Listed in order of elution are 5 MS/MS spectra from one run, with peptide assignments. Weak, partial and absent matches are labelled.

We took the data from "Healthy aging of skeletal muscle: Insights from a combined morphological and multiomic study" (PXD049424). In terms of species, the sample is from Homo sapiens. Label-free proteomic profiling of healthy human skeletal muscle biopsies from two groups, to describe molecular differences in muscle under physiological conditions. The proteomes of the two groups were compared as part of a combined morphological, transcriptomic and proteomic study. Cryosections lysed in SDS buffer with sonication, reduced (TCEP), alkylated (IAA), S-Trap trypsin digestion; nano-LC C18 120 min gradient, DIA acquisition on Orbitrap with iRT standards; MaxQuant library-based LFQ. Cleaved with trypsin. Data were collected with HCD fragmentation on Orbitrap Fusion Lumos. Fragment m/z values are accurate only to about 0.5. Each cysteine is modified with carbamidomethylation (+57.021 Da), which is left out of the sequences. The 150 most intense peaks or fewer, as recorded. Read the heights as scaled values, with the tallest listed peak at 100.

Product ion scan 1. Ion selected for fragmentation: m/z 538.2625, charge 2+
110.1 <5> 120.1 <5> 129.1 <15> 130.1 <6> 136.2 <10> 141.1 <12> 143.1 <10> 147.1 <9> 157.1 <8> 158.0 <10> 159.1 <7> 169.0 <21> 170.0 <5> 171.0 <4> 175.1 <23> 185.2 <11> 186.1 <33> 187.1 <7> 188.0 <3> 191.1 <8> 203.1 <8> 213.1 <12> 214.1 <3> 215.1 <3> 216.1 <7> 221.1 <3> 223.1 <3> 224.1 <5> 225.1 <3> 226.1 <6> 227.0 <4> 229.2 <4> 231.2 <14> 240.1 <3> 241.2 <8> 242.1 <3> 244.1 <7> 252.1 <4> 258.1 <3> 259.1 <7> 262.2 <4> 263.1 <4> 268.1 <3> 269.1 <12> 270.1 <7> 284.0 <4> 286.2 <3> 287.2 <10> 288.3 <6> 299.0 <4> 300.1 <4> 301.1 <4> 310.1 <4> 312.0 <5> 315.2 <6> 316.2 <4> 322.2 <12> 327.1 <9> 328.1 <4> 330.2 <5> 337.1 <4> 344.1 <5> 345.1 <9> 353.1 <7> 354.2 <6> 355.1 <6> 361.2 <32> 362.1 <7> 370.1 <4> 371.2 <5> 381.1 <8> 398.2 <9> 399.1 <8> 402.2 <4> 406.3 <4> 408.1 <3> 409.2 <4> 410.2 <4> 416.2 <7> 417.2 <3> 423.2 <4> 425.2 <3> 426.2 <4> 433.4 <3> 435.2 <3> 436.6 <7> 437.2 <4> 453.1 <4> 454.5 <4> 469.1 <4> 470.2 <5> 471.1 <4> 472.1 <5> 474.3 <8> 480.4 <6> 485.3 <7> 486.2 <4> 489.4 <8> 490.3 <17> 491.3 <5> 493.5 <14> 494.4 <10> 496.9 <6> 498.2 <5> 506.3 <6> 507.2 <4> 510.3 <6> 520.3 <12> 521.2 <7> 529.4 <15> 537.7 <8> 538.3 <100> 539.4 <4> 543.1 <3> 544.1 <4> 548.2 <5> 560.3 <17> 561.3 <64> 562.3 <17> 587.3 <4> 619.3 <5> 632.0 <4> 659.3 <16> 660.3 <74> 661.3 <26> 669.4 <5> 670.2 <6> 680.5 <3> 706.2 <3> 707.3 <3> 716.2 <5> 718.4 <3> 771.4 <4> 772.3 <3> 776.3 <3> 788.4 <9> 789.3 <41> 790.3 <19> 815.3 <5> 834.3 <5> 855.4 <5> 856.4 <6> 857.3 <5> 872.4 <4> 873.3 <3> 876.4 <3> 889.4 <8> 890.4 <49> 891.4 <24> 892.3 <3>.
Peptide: ANTEVAQ(+0.98)WR (confidence 98%)
PTMs: deamidation on Q7 | Theoretical neutral mass: 1074.5094 Da | Error: +1.0 ppm | Intensity explained: 40% | Protein match: Myosin-2 (MYH2, Q9UKX2) | Location: 1370-1378 | Stretches of unproven order: A1-N2
Assigned peaks: 660.3 (y5); 561.3 (y4); 890.4 (y7); 789.3 (y6); 186.1 (b2); 361.2 (y2); 661.3 (y5 M+1); 891.4 (y7 M+1); 175.1 (y1); 169.0 (b2-17); 790.3 (y6 M+1); 490.3 (y3); 562.3 (y4 M+1); 529.4 (precursor-18(2+)); 269.1 (b3-18); 158.0 (a2 or y1-17); 287.2 (b3); 398.2 (b4-18); 157.1 (y1-18); 362.1 (y2 M+1); 416.2 (b4); 259.1 (a3); 491.3 (y3 M+1); 344.1 (y2-17); 872.4 (y7-18)

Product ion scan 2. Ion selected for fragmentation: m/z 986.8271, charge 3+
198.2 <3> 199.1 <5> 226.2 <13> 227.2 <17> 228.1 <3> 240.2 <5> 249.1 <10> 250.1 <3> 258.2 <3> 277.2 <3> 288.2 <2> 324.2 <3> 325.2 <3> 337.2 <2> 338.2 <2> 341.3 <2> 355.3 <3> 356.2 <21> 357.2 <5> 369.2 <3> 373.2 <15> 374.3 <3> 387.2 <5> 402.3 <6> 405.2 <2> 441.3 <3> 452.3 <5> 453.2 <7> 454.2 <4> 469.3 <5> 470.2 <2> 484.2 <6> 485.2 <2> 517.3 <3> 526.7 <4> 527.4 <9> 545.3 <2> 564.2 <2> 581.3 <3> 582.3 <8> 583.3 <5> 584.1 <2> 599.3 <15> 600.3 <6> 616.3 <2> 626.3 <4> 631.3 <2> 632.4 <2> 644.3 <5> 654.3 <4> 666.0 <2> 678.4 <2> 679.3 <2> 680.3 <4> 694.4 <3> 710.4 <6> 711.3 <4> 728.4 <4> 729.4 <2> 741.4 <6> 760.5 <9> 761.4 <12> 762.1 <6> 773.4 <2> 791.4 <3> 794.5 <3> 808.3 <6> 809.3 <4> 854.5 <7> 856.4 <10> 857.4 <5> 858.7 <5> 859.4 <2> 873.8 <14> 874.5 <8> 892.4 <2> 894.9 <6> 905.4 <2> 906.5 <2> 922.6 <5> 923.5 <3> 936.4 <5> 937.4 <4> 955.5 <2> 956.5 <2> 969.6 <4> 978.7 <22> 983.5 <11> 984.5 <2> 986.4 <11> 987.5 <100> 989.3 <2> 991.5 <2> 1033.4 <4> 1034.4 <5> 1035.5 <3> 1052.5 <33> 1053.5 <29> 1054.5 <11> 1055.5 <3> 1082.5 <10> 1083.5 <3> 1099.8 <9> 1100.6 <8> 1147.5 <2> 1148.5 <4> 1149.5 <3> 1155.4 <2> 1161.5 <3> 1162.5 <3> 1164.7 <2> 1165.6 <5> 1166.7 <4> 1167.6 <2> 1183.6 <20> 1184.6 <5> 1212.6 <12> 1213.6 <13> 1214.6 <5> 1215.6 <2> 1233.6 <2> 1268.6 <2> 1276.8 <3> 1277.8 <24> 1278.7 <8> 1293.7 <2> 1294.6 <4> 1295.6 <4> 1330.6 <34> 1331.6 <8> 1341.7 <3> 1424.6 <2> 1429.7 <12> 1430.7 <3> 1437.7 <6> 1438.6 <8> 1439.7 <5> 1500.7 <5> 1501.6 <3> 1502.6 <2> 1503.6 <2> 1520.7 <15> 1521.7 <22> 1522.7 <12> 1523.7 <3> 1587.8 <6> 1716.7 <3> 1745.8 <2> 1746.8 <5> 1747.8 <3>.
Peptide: YIKPEEPEPEPQPEEIPVKEPEPEK with an M+1 precursor (confidence 40%) or YIKPEEPEPEPQ(+0.98)PEEIPVKEPEPEK (confidence 15%) or anything else (confidence 45%)
The extra dalton could be deamidation or an isotope peak.
Assigned peaks for the first candidate: 1052.5 (y9); 356.2 (y3-17); 1520.7 (y13); 599.3 (y5); 373.2 (y3); 873.8 (y15(2+)); 761.4 (y13(2+)); 1212.6 (b10); 249.1 (a2); 856.4 (y7); 1099.8 (y19(2+)); 582.3 (y5-17); 1437.7 (b12); 600.3 (y5 M+1); 357.2 (y3-17 M+1); 1165.6 (y10); 387.2 (b3-18); 1166.7 (y10 M+1); 728.4 (y6); 526.7 (y9(2+)); 1294.6 (y11); 1295.6 (y11 M+1); 277.2 (b2); 258.2 (y2-18); 581.3 (y5-18); 374.3 (y3 M+1); 1083.5 (b9); 1745.8 (y15); 955.5 (y8); 405.2 (b3); 729.4 (y6 M+1); 631.3 (b5); 1147.5 (y10-18)

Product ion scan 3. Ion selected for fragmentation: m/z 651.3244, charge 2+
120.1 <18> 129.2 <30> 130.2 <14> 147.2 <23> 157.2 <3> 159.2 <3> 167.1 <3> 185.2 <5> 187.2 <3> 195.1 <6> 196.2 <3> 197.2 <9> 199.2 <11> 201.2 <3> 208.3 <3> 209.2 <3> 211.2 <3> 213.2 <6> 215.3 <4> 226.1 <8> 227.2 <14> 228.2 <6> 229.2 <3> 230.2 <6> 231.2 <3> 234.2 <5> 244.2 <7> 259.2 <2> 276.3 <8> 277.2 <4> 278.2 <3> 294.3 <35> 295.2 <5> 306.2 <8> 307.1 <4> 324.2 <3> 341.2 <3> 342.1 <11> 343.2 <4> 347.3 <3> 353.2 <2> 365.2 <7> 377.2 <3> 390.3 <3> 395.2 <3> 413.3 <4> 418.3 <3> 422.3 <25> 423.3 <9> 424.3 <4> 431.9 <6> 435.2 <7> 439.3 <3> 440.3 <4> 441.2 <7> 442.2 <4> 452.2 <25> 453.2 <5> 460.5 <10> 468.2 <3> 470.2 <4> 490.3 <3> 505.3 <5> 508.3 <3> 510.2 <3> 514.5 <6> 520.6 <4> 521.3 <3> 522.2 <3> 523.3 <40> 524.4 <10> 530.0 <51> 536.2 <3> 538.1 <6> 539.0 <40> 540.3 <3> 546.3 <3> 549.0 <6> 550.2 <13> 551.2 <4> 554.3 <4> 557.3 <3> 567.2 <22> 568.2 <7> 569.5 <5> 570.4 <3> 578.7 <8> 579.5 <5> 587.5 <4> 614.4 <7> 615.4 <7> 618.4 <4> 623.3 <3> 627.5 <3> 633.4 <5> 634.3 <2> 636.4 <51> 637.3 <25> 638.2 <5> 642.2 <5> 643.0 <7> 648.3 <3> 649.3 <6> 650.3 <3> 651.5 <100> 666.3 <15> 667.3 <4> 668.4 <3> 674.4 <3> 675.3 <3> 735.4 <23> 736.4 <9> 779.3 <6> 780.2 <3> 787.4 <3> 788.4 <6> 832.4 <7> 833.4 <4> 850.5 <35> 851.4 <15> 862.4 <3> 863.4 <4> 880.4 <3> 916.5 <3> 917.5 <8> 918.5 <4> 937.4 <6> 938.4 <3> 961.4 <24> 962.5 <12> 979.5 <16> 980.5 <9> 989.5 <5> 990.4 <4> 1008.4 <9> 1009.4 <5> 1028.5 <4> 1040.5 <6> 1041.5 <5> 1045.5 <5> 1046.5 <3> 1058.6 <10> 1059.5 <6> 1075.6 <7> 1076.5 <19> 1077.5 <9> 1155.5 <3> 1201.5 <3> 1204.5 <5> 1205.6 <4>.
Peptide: unknown

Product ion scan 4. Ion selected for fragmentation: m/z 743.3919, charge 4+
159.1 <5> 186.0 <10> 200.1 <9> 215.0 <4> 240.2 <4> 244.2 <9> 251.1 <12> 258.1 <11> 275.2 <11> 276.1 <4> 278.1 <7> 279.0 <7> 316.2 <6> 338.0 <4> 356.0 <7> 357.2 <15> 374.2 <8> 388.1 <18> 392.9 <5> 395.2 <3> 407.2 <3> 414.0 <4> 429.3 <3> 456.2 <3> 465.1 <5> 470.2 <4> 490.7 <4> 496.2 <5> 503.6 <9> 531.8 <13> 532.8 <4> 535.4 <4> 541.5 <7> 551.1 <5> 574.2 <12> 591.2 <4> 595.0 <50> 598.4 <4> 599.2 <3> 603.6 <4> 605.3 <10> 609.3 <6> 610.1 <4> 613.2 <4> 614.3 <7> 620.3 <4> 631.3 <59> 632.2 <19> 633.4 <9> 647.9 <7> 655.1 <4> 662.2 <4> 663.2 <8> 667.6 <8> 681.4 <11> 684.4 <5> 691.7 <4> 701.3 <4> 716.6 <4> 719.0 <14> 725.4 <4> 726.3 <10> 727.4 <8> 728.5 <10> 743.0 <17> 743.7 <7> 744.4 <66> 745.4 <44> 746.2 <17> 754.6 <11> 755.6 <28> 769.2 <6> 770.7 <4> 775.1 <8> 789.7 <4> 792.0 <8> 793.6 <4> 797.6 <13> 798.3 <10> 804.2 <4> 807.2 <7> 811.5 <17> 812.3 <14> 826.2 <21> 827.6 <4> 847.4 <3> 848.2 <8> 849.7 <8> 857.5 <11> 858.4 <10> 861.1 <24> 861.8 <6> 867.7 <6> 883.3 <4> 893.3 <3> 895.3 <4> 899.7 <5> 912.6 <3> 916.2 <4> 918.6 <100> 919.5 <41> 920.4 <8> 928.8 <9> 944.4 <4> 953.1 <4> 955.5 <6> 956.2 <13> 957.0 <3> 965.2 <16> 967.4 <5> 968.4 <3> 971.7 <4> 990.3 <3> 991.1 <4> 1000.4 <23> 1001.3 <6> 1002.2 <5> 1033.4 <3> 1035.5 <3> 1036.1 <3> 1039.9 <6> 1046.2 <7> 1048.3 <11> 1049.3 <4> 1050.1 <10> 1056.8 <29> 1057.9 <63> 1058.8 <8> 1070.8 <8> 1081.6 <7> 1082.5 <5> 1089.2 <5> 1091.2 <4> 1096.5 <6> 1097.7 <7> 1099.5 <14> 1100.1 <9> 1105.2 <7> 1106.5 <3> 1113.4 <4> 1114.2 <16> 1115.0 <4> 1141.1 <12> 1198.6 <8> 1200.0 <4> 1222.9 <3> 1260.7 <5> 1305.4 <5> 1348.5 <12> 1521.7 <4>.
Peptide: GKPEAHFSLIHYAGIVDYN(+0.98)IIGWLQK (confidence 80%) or GKPEAHFSLIHYAGIVDYNIIGWLQK with an M+1 precursor (confidence 10%) or anything else (confidence 10%)
The extra dalton could be deamidation or an isotope peak.
Protein match: Myosin-7 (MYH7, P12883) | Location: 571-596
Assigned peaks for the first candidate: 918.6 (b17(2+)); 1057.9 (b19(2+)); 631.3 (y5); 861.1 (b16(2+)); 1000.4 (b18(2+)); 632.2 (y5 M+1); 388.1 (y3); 811.5 (b15(2+)); 1114.2 (b20(2+)); 574.2 (y4); 1348.5 (b24(2+)); 275.2 (y2); 857.5 (y7); 258.1 (y2-17); 186.0 (b2); 1050.1 (y18-18(2+)); 726.3 (b13(2+) or y6-18); 503.6 (b14(3+)); 159.1 (W immonium); 967.4 (b9); 620.3 (b6); 968.4 (b9 M+1)

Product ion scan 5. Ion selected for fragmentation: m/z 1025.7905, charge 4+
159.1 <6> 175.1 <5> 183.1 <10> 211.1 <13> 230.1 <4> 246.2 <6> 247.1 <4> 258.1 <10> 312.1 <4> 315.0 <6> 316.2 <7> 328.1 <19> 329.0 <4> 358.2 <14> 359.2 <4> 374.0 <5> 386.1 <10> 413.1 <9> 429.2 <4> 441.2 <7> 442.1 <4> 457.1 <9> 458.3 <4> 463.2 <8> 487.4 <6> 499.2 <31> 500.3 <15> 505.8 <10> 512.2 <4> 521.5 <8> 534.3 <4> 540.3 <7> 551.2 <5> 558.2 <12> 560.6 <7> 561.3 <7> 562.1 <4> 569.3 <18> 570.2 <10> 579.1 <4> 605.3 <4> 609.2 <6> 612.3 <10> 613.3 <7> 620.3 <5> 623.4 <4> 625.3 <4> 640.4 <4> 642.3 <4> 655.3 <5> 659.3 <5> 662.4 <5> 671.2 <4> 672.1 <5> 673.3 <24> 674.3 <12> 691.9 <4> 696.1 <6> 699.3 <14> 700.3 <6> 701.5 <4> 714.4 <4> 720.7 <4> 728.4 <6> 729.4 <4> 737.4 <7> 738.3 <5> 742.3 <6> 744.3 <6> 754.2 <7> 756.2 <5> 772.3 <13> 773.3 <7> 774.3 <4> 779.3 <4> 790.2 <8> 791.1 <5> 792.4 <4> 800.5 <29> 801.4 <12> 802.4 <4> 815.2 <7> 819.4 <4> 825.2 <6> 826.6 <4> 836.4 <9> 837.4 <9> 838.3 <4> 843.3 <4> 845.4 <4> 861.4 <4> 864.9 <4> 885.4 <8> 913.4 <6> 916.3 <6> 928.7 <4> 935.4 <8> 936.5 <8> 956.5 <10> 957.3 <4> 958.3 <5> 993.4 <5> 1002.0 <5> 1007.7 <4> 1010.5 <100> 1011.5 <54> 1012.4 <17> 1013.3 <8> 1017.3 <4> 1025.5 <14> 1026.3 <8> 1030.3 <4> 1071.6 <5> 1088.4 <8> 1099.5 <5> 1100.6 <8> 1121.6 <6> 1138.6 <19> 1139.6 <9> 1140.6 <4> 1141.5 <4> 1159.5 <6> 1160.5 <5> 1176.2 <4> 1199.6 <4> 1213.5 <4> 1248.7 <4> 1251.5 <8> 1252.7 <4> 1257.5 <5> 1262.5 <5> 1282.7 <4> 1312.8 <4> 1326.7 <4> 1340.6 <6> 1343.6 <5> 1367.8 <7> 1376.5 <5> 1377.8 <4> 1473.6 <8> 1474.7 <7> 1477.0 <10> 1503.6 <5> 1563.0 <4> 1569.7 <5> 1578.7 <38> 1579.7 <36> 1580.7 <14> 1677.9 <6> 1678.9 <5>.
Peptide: AWQTATTTLNASNLIYPIFVTDVPDDIQPITSLPGVAR with an M+1 precursor (confidence 85%) or anything else (confidence 15%)
PTMs: none | Theoretical neutral mass: 4098.1314 Da | Intensity explained: 46% | Protein match: Delta-aminolevulinic acid dehydratase (ALAD, P13716) | Location: 18-55 | Stretches of unproven order: A1-W2, T4-A5, L9-N10, S12-L14, I15-D22, P24-I27, P34-V36
Assigned peaks: 1010.5 (y10); 1011.5 (y10 M+1); 1578.7 (y15); 1579.7 (y15 M+1); 499.2 (y5); 800.5 (y8); 328.1 (y3-17); 1138.6 (y11); 699.3 (y7); 358.2 (a3); 558.2 (b5); 801.4 (y8 M+1); 612.3 (y6); 505.8 (y10(2+)); 258.1 (b2); 386.1 (b3); 956.5 (b9-18); 1139.6 (y11 M+1); 457.1 (y9(2+)); 1088.4 (b10); 790.2 (y15(2+)); 1473.6 (b14); 1474.7 (b14 M+1); 246.2 (y2); 1159.5 (b11); 700.3 (y7 M+1); 742.3 (b7-18); 913.4 (y9); 1677.9 (y16); 159.1 (W immonium); 1121.6 (y11-17); 1160.5 (b11 M+1); 175.1 (y1); 659.3 (b6); 1343.6 (b13-17); 1678.9 (y16 M+1); 230.1 (a2); 861.4 (b8); 957.3 (b9-18 M+1); 843.3 (b8-18); 1141.5 (b11-18)